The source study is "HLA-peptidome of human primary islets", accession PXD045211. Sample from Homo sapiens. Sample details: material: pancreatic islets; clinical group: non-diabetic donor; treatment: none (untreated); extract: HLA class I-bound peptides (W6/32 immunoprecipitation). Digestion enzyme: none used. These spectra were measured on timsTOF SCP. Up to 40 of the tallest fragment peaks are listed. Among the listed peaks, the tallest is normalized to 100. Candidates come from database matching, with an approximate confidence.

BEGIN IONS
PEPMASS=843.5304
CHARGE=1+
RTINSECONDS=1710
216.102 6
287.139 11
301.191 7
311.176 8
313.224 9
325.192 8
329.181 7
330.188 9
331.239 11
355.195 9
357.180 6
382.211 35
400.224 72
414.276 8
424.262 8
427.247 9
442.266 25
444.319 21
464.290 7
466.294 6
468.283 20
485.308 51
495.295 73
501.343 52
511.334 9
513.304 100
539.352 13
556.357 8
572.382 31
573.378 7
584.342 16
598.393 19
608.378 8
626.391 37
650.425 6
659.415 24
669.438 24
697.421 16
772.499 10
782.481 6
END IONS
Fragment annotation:
SAG internal	216.102
y3-18	313.224
b4-18	325.192
ISAG internal	329.181
y3	331.239
b5-18	382.211
b5	400.224
y4	444.319
a6	485.308
b6-18	495.295
y5	501.343
b6	513.304
y6	572.382
y6 iso1	573.378
a7	598.393
b7-18	608.378
b7	626.391
y7	659.415
a8	669.438
b8	697.421
y8	772.499
Peptide candidates:
1. AISAGLIAK - moderate
2. SALAGLIAK - very weak
Neutral mass: 842.523 Da